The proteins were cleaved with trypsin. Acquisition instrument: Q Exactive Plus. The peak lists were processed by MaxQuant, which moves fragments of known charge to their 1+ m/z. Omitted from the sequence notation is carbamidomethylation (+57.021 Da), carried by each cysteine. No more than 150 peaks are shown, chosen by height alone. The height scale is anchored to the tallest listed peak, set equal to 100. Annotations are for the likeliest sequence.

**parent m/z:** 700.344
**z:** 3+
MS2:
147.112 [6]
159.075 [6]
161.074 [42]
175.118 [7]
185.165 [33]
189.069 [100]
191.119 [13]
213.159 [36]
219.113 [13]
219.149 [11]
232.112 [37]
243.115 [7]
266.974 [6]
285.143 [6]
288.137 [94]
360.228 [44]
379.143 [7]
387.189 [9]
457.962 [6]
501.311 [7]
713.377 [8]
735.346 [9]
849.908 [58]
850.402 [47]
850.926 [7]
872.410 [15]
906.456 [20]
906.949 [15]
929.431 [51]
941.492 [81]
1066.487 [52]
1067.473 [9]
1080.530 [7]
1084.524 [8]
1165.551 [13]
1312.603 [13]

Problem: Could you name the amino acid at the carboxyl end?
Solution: R, arginine.

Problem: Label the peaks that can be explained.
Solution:
m/z 175.12: y1 +R
m/z 735.35: y7
m/z 872.41: y8 +H
m/z 929.43: y9 +G
m/z 1066.49: y10 +H
m/z 1165.55: y11 +V
m/z 1312.60: y12 +F
m/z 849.91: y16^2
m/z 906.46: y17^2 +I
m/z 189.07: b2 +GM
m/z 288.14: b3 +V
m/z 161.07: a2
m/z 159.08: int GT
m/z 185.17: int VI-CO
m/z 213.16: int VI
m/z 360.23: int LFV
m/z 387.19: int IGDT
m/z 850.40: y16^2 13C

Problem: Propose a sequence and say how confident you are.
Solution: GMVIGDTLFVHGHSMPSGTR (high)

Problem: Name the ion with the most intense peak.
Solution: The ion at m/z 189.069 is b2, corresponding to the first 2 residues (GM), charge 1+.

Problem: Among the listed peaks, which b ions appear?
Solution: b2 and b3.

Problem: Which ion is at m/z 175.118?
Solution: The peak at m/z 175.118 belongs to y1, i.e. the last residue (R), charge 1+.